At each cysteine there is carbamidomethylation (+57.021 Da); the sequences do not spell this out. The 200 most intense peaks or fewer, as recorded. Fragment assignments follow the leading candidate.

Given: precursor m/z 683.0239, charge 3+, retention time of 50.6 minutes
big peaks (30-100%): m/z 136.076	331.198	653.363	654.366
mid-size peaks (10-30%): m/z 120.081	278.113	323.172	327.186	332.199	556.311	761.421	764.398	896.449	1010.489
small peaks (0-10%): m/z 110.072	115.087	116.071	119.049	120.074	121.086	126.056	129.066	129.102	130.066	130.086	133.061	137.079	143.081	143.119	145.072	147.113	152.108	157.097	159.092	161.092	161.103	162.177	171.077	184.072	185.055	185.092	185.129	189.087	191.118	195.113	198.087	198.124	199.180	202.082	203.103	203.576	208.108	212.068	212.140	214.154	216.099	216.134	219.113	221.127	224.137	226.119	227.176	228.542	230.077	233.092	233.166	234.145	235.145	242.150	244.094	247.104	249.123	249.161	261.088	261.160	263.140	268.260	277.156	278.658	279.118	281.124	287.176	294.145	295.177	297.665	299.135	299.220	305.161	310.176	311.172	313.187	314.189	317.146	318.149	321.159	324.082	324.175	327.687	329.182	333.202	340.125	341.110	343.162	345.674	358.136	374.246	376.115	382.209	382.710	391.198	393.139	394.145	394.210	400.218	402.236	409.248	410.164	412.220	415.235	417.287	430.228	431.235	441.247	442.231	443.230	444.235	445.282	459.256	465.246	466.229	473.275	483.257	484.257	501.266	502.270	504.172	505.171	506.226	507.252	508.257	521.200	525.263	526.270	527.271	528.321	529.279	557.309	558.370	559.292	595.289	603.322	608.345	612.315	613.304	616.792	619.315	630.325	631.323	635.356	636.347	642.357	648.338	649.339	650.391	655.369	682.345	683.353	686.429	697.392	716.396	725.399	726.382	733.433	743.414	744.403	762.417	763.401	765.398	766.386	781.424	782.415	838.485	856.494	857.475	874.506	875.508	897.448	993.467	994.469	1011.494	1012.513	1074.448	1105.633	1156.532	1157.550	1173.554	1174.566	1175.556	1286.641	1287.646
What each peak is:
y1 +K	147.113
y2 +S	234.145
y3 +P	331.198
y4 +Q	459.256
y5 +P	556.311
y5 2+	278.658
y6 +P	653.363
y6 2+	327.186
y7 +Q	781.424
y8 +D	896.449
y9 +N	1010.489
y10 +Y	1173.554
y11 +L	1286.641
y17 3+	649.339
b2 +TS	189.087
b3 +Q	317.146
b4 +L	430.228
b5 +A	501.266
b6 +F	648.338
b7 +L	761.421
b8 +L	874.506
y1-H2O	129.102
y1-NH3	130.086
y2-H2O	216.134
y3-H2O	313.187
y3-H2O 2+	157.097
y4-H2O	441.247
y4-NH3	442.231
y4-H2O 2+	221.127
y6-H2O	635.356
y7-NH3	764.398
y7-H2O 2+	382.209
y9-NH3	993.467
y10-NH3	1156.532
b2-H2O	171.077
b3-H2O	299.135
b4-H2O	412.220
b5-H2O	483.257
b6-H2O	630.325
b7-H2O	743.414
b8-H2O	856.494
b8-NH3	857.475
a2	161.092
a4	402.236
a5	473.275
int. PS	185.092
int. LA	185.129
int. AF-CO	191.118
int. PP	195.113
int. SQ-H2O	198.087
int. QP-CO	198.124
int. LL-CO	199.180
int. ND-CO	202.082
int. QL-CO	214.154
int. SQ	216.099
int. AF	219.113
int. QP	226.119
int. LL	227.176
int. ND	230.077
int. FL-CO	233.166
int. QL	242.150
int. DQ	244.094
int. LY-CO	249.161
int. FL	261.160
int. LY	277.156
int. YN	278.113
int. SQL-H2O	311.172
int. QPP	323.172
int. SQL	329.182
int. LAF	332.199
int. NDQ	358.136
int. FLL	374.246
int. LYN	391.198
int. YND	393.139
int. SQLA	400.218
int. LAFL	445.282
int. LYND	506.226
int. YNDQ	521.200
imm. F	120.081
imm. Y	136.076
imm. F isotope	121.086
imm. Y isotope	137.079
int. YN isotope	279.118
y3-H2O isotope	314.189
b3 isotope	318.149
int. QPP isotope	324.175
y6 2+ isotope	327.687
int. LAF isotope	333.202
y7-H2O 2+ isotope	382.710
int. YND isotope	394.145
b4 isotope	431.235
b5-H2O isotope	484.257
b5 isotope	502.270
y5 isotope	557.309
b6-H2O isotope	631.323
y6 isotope	654.366
y6 2nd isotope	655.369
y7-NH3 isotope	765.398
b8 isotope	875.508
y8 isotope	897.448
y9-NH3 isotope	994.469
y9 isotope	1011.494
y10 isotope	1174.566
y11 isotope	1287.646
Potential peptides: {"TSQLAFLLYNDQPPQPSK": "99%"}
Modifications: none
Elemental formula: C93H143N23O29
Precursor error: +3.7 ppm
Precursor neutral mass: 2046.050 Da

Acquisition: The sample derives from Homo sapiens. Fragmentation used: HCD.